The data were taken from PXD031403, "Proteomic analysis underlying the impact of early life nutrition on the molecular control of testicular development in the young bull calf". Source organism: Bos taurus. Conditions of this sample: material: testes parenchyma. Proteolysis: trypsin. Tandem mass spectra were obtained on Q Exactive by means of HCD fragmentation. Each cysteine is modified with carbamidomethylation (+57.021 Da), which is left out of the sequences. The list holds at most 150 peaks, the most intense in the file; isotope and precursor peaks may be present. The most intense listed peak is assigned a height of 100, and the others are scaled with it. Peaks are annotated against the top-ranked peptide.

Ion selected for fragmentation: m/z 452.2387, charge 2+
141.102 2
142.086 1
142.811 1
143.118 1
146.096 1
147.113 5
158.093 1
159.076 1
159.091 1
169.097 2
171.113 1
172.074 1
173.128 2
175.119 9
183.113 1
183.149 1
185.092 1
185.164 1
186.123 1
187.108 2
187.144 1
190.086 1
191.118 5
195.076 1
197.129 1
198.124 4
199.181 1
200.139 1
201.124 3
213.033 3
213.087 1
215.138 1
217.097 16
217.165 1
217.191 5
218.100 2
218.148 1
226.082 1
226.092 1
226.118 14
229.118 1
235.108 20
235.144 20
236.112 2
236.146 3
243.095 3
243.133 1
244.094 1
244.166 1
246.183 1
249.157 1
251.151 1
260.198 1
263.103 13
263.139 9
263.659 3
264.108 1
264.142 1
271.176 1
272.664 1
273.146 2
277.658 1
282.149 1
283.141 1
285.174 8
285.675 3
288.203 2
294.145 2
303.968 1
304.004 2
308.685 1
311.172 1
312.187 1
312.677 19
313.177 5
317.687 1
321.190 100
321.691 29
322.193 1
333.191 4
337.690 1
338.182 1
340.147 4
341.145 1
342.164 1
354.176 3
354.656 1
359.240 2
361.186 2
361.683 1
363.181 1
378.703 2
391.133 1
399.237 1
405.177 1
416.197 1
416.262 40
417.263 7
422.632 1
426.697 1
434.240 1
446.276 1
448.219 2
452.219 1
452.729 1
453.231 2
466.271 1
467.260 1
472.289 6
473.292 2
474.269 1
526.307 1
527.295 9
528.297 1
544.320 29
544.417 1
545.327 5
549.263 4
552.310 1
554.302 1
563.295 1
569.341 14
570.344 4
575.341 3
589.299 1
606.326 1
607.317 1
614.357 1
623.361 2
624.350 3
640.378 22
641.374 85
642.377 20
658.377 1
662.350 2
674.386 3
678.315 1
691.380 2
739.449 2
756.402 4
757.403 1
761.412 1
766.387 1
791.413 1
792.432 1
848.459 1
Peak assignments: 175.119 (y1 +R), 288.203 (y2 +L), 359.240 (y3 +A), 416.262 (y4 +G), 544.320 (y5 +Q), 272.664 (y5^2), 641.374 (y6 +P), 321.190 (y6^2), 756.402 (y7 +D), 378.703 (y7^2), 263.103 (b2 +FD), 158.093 (y1-NH3), 271.176 (y2-NH3), 399.237 (y4-NH3), 527.295 (y5-NH3), 624.350 (y6-NH3), 312.677 (y6-NH3^2), 235.108 (a2), 185.092 (int. DP-CO), 198.124 (int. PQ-CO), 213.087 (int. DP), 226.118 (int. PQ), 283.141 (int. PQG), 341.145 (int. DPQ), 354.176 (int. PQGA), 467.260 (int. PQGAL), 236.112 (a2 iso1), 264.108 (b2 iso1), 313.177 (y6-NH3^2 iso1), 321.691 (y6^2 iso1), 322.193 (y6^2 iso2), 417.263 (y4 iso1), 528.297 (y5-NH3 iso1), 545.327 (y5 iso1), 642.377 (y6 iso1), 757.403 (y7 iso1)
Match: FDPQGALR (high, 99%)
Elemental formula: C40H62N12O12
Precursor mass error: +2.0 ppm
Share of listed intensity explained: 63%
Bond coverage: 7 of 7
Order taken from the database: none
Apparently also in the isolation window: YVAPPSLR [z=2] - 263.139 (b2), 472.289 (y4), 569.341 (y5), 640.378 (y6), 739.449 (y7)